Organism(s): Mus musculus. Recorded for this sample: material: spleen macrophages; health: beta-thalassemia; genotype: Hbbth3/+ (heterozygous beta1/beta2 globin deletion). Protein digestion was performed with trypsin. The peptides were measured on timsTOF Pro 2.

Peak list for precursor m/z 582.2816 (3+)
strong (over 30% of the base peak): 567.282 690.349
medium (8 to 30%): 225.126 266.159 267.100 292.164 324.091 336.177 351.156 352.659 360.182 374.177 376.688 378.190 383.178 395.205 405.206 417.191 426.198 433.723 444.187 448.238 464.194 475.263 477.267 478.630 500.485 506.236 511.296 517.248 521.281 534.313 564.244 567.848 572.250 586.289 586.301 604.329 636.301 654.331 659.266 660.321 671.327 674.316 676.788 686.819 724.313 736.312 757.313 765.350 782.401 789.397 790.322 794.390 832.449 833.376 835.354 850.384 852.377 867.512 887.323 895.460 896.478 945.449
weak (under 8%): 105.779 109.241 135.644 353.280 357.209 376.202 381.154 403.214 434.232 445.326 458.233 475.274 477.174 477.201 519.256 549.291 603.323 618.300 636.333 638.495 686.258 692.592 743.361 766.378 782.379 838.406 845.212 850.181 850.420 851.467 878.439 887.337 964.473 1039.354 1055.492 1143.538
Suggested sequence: KHEATSQLC(cam)SQTQAR, 0.99
Modified residues: carbamidomethylation on C9; Error: -5.3 ppm; Matched intensity: 31%; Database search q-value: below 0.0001; Species: Mus musculus; Precursor neutral mass: 1743.823 Da; Order not fixed by the main ion series: K1-H2, A4-T5, T12-R15
Peak assignments:
m/z 690.349: y6
m/z 567.282: b5
m/z 475.263: y4
m/z 895.460: b8
m/z 850.384: y7
m/z 383.178: b7-NH3(2+)
m/z 654.331: b6
m/z 448.238: b8(2+)
m/z 636.301: b6-H2O
m/z 765.350: b7-NH3
m/z 945.449: y8-H2O
m/z 266.159: b2
m/z 586.289: y5-NH3
m/z 395.205: b3
m/z 519.256: b9-H2O(2+)
m/z 603.323: y5
m/z 782.379: b7
m/z 1055.492: b9
m/z 477.174: internal C(cam)SQT
m/z 458.233: y4-NH3
m/z 878.439: b8-NH3